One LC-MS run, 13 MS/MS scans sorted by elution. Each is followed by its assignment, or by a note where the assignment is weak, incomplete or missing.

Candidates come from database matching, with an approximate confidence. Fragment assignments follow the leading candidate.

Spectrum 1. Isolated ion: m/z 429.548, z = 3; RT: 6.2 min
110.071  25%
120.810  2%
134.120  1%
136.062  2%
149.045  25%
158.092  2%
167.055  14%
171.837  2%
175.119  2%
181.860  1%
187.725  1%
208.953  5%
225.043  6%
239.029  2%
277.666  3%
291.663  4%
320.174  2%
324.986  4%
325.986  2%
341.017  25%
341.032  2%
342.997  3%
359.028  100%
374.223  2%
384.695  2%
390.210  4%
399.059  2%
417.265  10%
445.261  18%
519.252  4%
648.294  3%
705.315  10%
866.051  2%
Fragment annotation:
ion	m/z
imm. H	110.07
b3+	445.26
y7+	705.32
a3+	417.27
y4+	390.21
y5+	519.25
b4++	291.66
y6+	648.29
b2+	374.22
b5++	320.17
b6++	384.70
y1+	175.12
y1-NH3+	158.09
Candidates, best first:
1) (+229.16)-SGAHGEEGSAR 99%

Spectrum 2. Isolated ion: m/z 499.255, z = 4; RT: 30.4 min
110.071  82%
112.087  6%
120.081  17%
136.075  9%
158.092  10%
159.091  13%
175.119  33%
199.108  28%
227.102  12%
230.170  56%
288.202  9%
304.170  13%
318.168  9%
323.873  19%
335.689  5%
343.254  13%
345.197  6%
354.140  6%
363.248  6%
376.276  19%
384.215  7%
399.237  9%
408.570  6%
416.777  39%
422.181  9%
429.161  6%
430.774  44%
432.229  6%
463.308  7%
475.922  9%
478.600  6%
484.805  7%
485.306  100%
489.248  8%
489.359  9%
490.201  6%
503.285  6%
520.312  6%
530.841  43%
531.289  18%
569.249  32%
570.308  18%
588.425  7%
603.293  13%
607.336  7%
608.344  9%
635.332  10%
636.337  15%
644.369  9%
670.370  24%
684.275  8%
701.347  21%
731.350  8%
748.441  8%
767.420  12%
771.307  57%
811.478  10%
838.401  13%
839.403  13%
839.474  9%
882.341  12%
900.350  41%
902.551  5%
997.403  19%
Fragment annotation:
ion	m/z
imm. H	110.07
y6+	771.31
intact tag	230.17
b3++	430.77
y7+	900.35
y1+	175.12
y4+	569.25
y8+	997.40
imm. F	120.08
b1+	343.25
y7-H2O+	882.34
y1-NH3+	158.09
b8+++	475.92
y3+	422.18
y5+	684.28
int(PESN(+0.98))	429.16
imm. R-NH3	112.09
y8-H2O++	490.20
b6+++	408.57
b2+	503.29
Candidates, best first:
1) (+229.16)-IC(+57.02)K(+229.16)HPESN(+0.98)FC(+57.02)SR 99%

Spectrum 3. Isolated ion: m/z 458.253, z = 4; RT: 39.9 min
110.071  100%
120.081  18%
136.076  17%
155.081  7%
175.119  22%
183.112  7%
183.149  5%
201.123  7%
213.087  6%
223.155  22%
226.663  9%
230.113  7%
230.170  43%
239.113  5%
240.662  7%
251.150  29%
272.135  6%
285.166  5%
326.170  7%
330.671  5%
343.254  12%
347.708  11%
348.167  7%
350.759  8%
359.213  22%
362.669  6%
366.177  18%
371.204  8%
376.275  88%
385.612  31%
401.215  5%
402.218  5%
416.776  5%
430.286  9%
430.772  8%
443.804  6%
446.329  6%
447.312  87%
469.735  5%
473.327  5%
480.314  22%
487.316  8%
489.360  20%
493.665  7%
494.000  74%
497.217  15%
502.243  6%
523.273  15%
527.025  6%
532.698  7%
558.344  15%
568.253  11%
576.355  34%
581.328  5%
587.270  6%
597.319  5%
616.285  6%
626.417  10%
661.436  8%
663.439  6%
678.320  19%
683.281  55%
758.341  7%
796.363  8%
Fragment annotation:
ion	m/z
imm. H	110.07
y1+	376.28
intact tag	230.17
y2+	489.36
imm. Y	136.08
y3+	626.42
b3+	371.20
b2+	272.14
b4+	502.24
b5+	616.29
Candidates, best first:
1) RDVMNSPYQIHIK(+229.16) 99%

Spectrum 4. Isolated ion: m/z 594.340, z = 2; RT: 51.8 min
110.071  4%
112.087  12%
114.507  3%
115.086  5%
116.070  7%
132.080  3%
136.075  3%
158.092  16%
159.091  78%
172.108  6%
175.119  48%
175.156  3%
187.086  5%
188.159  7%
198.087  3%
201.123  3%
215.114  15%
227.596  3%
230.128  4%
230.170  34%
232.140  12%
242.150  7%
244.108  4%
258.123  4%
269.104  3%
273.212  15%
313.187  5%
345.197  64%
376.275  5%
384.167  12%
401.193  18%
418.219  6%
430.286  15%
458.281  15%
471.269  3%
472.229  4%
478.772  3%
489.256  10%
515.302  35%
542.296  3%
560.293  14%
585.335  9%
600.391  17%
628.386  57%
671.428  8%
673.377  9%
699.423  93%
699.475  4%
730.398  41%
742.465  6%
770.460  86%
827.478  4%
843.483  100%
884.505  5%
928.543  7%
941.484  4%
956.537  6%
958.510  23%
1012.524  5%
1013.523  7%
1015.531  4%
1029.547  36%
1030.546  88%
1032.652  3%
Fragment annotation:
ion	m/z
y8+	843.48
b5+	699.42
b6+	770.46
imm. W	159.09
b1+	345.20
b4+	628.39
y1+	175.12
y7+	730.40
b3+	515.30
intact tag	230.17
y3-NH3+	401.19
a4+	600.39
y1-NH3+	158.09
b2+	458.28
y2-NH3+	215.11
a2+	430.29
y5+	560.29
y2+	232.14
imm. R-NH3	112.09
y4+	489.26
y6+	673.38
p-H2O++	585.34
a5+	671.43
int(GLA)	242.15
a7+	928.54
b7+	956.54
y3+	418.22
a6+	742.47
int(GLAA)	313.19
y4-NH3+	472.23
int(AW-CO)	230.13
int(WG)	244.11
int(AW)	258.12
Candidates, best first:
1) (+229.16)-DIGLAAWGR 99%

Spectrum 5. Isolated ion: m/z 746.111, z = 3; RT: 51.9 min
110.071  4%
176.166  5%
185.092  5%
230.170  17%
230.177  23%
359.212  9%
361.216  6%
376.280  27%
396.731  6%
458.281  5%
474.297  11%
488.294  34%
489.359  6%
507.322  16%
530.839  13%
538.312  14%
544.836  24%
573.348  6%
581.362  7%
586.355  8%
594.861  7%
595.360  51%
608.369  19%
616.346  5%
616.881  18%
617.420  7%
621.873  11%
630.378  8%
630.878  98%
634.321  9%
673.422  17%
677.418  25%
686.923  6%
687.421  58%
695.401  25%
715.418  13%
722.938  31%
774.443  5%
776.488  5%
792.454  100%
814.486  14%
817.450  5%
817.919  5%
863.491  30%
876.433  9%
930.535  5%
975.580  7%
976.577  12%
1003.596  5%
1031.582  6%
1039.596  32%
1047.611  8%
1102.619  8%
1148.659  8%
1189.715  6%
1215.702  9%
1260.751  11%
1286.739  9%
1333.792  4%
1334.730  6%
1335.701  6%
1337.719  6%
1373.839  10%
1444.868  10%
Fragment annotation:
ion	m/z
y5+	792.45
b7++	630.88
b8++	687.42
b6++	595.36
b4++	488.29
b9++	722.94
y6+	863.49
y1+	376.28
y4+	695.40
b5++	544.84
y3+	608.37
y2+	507.32
y7+	976.58
b7+	1260.75
b7-H2O++	621.87
b8+	1373.84
b9+	1444.87
y9+	1148.66
b6-H2O++	586.36
y8+	1047.61
b4+	975.58
b1+	361.22
y5++	396.73
b6+	1189.72
y5-H2O+	774.44
int(PS)	185.09
Candidates, best first:
1) (+229.16)-MQK(+229.16)EITALAPSTMK(+229.16) 90%

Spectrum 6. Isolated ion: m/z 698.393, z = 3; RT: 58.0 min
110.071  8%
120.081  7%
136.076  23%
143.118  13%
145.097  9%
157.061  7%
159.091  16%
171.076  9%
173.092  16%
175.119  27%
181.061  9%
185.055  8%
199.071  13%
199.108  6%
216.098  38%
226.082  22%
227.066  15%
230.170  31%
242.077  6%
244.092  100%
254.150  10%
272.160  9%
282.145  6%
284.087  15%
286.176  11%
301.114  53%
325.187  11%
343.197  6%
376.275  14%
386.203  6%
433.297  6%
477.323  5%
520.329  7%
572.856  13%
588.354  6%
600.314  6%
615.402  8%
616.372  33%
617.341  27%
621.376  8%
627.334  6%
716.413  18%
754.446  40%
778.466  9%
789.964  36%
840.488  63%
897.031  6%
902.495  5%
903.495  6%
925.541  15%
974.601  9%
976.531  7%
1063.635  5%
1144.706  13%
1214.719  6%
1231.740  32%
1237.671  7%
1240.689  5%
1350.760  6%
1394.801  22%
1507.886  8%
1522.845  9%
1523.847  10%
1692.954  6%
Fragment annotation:
ion	m/z
b2+	244.09
y13++	840.49
b3+	301.11
y11++	754.45
a2+	216.10
y12++	789.96
y9++	616.37
y9+	1231.74
intact tag	230.17
y5+	617.34
y1+	175.12
imm. Y	136.08
b2-H2O+	226.08
y10+	1394.80
int(TA)	173.09
b2-NH3+	227.07
y15++	925.54
b3-NH3+	284.09
y8+	1144.71
y8++	572.86
int(ITA)	286.18
int(GIT-H2O)	254.15
int(GIT)	272.16
y6+	974.60
int(TA-CO)	145.10
int(SGLK(+229.16))	615.40
y11+	1507.89
int(GITA)	343.20
y14++	897.03
y9-NH3+	1214.72
y5-NH3+	600.31
int(PT)	199.11
Candidates, best first:
1) NEGITALYSGLK(+229.16)PTMIR 99%

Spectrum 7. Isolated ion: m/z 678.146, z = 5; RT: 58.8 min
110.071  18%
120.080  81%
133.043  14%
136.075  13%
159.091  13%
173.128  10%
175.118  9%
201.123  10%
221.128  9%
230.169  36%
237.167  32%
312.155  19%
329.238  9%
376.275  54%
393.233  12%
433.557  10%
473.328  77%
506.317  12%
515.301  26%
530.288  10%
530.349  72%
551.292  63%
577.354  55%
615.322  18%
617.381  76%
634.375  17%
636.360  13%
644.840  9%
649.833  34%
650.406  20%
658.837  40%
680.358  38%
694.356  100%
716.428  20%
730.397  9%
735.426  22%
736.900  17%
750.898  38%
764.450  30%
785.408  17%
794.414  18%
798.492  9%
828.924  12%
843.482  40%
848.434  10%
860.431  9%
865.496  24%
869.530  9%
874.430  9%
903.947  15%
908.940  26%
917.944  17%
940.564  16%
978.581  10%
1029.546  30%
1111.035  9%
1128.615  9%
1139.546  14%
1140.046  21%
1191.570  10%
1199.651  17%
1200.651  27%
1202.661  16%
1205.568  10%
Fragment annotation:
ion	m/z
b12++	694.36
imm. F	120.08
y2+	473.33
y4+	617.38
y3+	530.35
b9++	551.29
y1+	376.28
b11++	658.84
b13++	750.90
intact tag	230.17
b11-H2O++	649.83
y2++	237.17
y5+	764.45
b16-H2O++	908.94
y6+	865.50
b21++ M+1	1140.05
b10++	615.32
b14++	794.41
b14-H2O++	785.41
b16++	917.94
imm. C(cam)	133.04
b21++	1139.55
imm. Y	136.08
int(LS)	201.12
int(LS-CO)	173.13
y7+	978.58
b20++	1111.04
b15++	874.43
Candidates, best first:
1) RYRLPSNVDQSALSC(+57.02)SLSADGMLTFSGPK(+229.16) 99%

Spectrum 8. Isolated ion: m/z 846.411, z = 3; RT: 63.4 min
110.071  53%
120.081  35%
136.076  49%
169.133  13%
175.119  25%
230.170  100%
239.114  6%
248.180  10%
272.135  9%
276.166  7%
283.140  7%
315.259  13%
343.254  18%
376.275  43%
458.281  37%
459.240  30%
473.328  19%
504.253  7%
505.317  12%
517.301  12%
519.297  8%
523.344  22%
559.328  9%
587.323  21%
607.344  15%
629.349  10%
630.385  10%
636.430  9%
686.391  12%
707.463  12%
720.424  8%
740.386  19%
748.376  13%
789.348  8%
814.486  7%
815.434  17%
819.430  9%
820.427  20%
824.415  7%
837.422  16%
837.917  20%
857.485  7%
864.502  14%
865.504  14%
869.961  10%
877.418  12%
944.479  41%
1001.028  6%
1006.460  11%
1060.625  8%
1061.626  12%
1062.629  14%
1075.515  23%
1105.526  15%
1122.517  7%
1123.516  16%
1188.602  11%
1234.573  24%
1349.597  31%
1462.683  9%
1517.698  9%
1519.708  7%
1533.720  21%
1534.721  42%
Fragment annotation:
ion	m/z
intact tag	230.17
imm. H	110.07
imm. Y	136.08
y1+	376.28
imm. F	120.08
y2+	523.34
y4+	707.46
y3+	636.43
b8+	789.35
b2+	239.11
Candidates, best first:
1) THSYGTAAMGC(+57.02)VYMGTAAALFK(+229.16) 80%

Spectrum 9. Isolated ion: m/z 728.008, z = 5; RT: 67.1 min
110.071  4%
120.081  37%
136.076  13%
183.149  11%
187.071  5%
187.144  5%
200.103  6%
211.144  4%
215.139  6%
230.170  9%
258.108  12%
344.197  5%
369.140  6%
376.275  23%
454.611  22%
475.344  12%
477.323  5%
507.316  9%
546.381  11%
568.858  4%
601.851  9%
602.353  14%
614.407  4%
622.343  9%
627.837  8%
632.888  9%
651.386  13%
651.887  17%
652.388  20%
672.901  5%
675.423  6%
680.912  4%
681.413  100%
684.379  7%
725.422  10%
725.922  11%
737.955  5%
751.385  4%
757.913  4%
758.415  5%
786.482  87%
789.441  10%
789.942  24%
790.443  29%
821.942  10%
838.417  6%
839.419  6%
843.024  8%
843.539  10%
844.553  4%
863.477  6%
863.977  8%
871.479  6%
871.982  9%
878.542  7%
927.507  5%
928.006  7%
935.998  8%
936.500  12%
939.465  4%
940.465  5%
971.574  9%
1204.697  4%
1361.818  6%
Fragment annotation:
ion	m/z
y11++	681.41
y13++	786.48
imm. F	120.08
y1+	376.28
y11+++	454.61
int(GEA)	258.11
int(LP-CO)	183.15
intact tag	230.17
y17++	971.57
y10++	632.89
y14++	843.02
y15++	878.54
b2+	215.14
int(AQ)	200.10
y11+	1361.82
int(GE)	187.07
y12++	737.96
b3-H2O+	344.20
y11-NH3++	672.90
y2+	477.32
a2+	187.14
int(LP)	211.14
imm. H	110.07
y8++	568.86
Candidates, best first:
1) LTFFNSTLNTSGLVAQGEALPIPGAHRPGLVTK(+229.16) 90%

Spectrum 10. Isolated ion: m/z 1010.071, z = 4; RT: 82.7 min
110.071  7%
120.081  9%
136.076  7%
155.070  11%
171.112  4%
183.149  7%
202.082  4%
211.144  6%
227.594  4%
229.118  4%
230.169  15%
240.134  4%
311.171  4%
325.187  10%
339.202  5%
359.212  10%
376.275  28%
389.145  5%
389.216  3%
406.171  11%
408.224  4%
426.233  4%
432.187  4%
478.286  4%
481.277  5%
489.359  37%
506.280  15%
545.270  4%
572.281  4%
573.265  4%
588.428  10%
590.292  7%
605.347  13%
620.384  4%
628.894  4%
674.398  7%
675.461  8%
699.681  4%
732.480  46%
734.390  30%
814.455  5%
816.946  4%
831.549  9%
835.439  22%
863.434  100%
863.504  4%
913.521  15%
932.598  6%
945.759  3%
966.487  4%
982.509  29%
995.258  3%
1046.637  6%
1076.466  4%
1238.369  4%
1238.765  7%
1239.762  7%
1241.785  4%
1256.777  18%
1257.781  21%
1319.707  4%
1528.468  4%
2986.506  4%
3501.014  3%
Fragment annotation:
ion	m/z
y5+	732.48
y2+	489.36
y1+	376.28
y10+ M+1	1257.78
y10+	1256.78
intact tag	230.17
b4+	406.17
y3+	588.43
int(PLN)	325.19
imm. F	120.08
y6+	831.55
y4+	675.46
imm. H	110.07
int(PLQVHV)	674.40
y10-H2O+ M+1	1239.76
y10-H2O+	1238.77
b6+	590.29
y7+	932.60
y8+	1046.64
b4-NH3+	389.15
int(PLQ)	339.20
b6-H2O+	572.28
b6-NH3+	573.27
int(APAA)	311.17
b2+	202.08
y10-NH3++	620.38
y10++	628.89
int(APA)	240.13
int(PLNT)	426.23
y32-H2O+	3501.01
int(FGLA)	389.22
Candidates, best first:
1) NSFGLAPAAPLQVHVPLSPNQTVEISLPLNTVGSVLK(+229.16) 90%

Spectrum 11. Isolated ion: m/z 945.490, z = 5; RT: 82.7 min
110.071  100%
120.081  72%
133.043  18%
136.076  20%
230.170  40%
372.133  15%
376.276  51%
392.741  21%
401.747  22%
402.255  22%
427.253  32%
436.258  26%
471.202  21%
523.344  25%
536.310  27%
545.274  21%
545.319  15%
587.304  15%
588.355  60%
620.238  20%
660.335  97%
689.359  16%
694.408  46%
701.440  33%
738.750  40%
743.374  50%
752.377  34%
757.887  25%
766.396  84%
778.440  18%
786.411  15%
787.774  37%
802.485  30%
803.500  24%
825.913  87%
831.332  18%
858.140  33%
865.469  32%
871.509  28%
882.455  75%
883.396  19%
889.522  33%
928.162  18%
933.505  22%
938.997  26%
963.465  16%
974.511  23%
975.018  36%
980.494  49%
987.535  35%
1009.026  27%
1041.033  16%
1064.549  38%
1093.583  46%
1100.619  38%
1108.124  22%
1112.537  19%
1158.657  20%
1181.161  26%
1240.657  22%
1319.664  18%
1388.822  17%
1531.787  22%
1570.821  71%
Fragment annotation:
ion	m/z
imm. H	110.07
y12++	766.40
imm. F	120.08
b4+	588.36
y1+	376.28
y7+	980.49
y8+	1093.58
y4+	694.41
b17+++	738.75
intact tag	230.17
b25+++	1064.55
b18+++	787.77
b7+	889.52
b20+++	858.14
b5+	701.44
y6+	865.47
b6+	802.49
b7-H2O+	871.51
b18++	1181.16
y2+	523.34
y12-NH3++	757.89
b22+++	933.51
y9+	1240.66
y12+	1531.79
int(PEMFD)	620.24
b10-H2O+	1158.66
b12+	1388.82
y10++	689.36
y7-NH3+	963.47
Candidates, best first:
1) (+229.16)-GTTVITSLSSVLHDSK(+229.16)EFPNPEMFDPGHFLN(+0.98)GNGNFK(+229.16) with an M+1 precursor 65%
2) (+229.16)-GTTVITSLSSVLHDSK(+229.16)EFPNPEMFDPGHFLNGN(+0.98)GNFK(+229.16) with an M+1 precursor 25%

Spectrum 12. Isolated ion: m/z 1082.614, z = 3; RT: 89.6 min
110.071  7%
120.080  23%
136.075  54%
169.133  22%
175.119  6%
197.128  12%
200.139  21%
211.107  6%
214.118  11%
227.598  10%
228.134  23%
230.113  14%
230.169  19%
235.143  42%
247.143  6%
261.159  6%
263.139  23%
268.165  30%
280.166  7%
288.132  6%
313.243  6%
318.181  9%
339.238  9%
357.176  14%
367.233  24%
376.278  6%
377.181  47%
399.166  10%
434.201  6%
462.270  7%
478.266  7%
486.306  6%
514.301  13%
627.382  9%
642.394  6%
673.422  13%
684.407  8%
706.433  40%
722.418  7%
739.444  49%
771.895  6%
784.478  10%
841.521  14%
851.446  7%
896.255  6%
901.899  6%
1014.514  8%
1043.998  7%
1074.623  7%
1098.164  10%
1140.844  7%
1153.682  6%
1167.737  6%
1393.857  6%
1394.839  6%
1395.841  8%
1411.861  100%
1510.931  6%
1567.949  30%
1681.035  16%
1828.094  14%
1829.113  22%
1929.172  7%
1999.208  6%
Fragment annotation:
ion	m/z
y11+	1411.86
imm. Y	136.08
y7+	739.44
b3+	377.18
a2+	235.14
y11++	706.43
y13+	1567.95
int(PVA)	268.17
int(PVAV)	367.23
b2+	263.14
imm. F	120.08
int(NL)	228.13
int(PV-CO)	169.13
int(NL-CO)	200.14
intact tag	230.17
y14+	1681.04
y15+	1828.09
int(TQ)	230.11
int(NLE)	357.18
int(PVAVF)	514.30
int(PFAK(+229.16))	673.42
int(PV)	197.13
int(VN)	214.12
y13++	784.48
int(PVAVFL)	627.38
int(AVF)	318.18
y11-NH3+ M+1	1395.84
y7-NH3+	722.42
y11-NH3+	1394.84
y1+	175.12
y9+	1167.74
y6+	642.39
y11-H2O+	1393.86
y12+	1510.93
int(FL)	261.16
int(VF)	247.14
int(GFTQ)	434.20
Candidates, best first:
1) YVNLEGFTQPVAVFLGVPFAK(+229.16)PPLGSLR 90%

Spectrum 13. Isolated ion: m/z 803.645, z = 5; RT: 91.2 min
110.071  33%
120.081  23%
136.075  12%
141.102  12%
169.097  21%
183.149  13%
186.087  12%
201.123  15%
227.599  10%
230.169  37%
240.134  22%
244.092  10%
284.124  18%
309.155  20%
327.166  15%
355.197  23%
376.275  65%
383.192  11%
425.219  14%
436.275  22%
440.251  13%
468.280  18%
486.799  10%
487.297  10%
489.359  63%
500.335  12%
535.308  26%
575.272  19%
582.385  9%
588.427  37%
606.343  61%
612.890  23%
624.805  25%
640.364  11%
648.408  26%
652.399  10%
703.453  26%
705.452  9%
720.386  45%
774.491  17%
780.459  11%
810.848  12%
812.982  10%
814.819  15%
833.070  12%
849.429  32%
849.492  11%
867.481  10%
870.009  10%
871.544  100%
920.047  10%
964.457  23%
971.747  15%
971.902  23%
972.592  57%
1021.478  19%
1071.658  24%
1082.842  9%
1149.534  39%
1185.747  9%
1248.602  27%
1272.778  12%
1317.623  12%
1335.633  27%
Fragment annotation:
ion	m/z
y6+	871.54
y1+	376.28
y2+	489.36
b4+	606.34
y7+	972.59
b5+	720.39
b9+	1149.53
y3+	588.43
intact tag	230.17
b6+	849.43
b10+	1248.60
b11+	1335.63
b3+	535.31
y4+	703.45
y8+	1071.66
b7+	964.46
int(PGSL)	355.20
imm. F	120.08
y6++	436.28
int(PAA)	240.13
int(PA)	169.10
b8+	1021.48
int(PAD)	284.12
int(PGSLL)	468.28
y5+	774.49
int(PAAS)	327.17
int(SL)	201.12
int(PAASL)	440.25
b11-H2O+	1317.62
int(AN)	186.09
int(PA-CO)	141.10
int(PADV)	383.19
int(NE)	244.09
y7++ M+1	487.30
y7++	486.80
Candidates, best first:
1) (+229.16)-ASFANEDGQVSPGSLLLAGAIAGM(+15.99)PAASLVTPADVIK(+229.16) with an M+1 precursor 65%
2) (+229.16)-ASFANEDGQVSP(+15.99)GSLLLAGAIAGMPAASLVTPADVIK(+229.16) with an M+1 precursor 25%
The site of the modification is ambiguous.

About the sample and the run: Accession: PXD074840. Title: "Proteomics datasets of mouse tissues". In terms of species, the sample is from Mus musculus. Sample conditions: strain: C57BL/6N; sex: male and female mixed in TMT set. Proteins were cut into peptides with trypsin. Instrument: Orbitrap Exploris 240, HCD.